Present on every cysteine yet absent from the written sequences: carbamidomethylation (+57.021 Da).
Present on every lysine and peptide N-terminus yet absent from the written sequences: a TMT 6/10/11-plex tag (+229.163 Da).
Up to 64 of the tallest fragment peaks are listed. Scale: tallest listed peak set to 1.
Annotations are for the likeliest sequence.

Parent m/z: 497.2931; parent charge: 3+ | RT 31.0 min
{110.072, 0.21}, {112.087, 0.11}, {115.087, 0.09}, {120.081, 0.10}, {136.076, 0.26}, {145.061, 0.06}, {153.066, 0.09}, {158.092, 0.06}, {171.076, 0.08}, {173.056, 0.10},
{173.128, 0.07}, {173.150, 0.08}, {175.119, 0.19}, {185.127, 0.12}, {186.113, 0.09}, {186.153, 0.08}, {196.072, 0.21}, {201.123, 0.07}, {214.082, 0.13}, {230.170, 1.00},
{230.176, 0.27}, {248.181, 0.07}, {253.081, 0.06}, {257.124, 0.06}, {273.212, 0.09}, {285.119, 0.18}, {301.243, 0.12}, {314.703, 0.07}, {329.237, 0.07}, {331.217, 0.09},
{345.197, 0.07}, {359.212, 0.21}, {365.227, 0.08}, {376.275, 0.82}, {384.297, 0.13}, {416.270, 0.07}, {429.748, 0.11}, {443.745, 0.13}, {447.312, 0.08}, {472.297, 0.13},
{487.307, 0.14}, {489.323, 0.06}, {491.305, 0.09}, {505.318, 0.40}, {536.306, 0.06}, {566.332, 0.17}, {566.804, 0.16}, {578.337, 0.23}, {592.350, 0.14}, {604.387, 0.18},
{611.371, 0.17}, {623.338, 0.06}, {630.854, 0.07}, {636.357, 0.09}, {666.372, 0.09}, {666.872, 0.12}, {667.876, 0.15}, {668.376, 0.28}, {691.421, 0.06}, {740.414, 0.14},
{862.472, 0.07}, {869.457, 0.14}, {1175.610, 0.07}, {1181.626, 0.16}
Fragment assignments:
- 230.170: intact tag
- 376.275: y1
- 505.318: y2
- 359.212: b1
- 604.387: y3
- 566.332: y7^2+
- 611.371: b3-NH3
- 740.414: b4-NH3
- 869.457: b5-NH3
- 487.307: y2-H2O
- 472.297: b2
- 443.745: b5^2+
- 112.087: imm. R-NH3
- 331.217: a1
- 314.703: b3^2+
- 862.472: y5
Leading candidate: ELREEVEK, probability 0.99
Modifications: only the fixed ones
Error: +1.4 ppm
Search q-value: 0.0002
Protein match: Kinesin-like protein KIF13A (KIF13A, Q9H1H9)
Position in protein: 369-376
Observed mass: 1488.857 Da
Stretches of unproven order: none

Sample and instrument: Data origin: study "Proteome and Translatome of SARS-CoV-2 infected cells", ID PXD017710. The biological material was derived from Homo sapiens. The sample: run type: fraction series; material: cells; fraction: 1. Digestion protease: trypsin. Acquisition details: instrument Q Exactive HF, fragmentation HCD.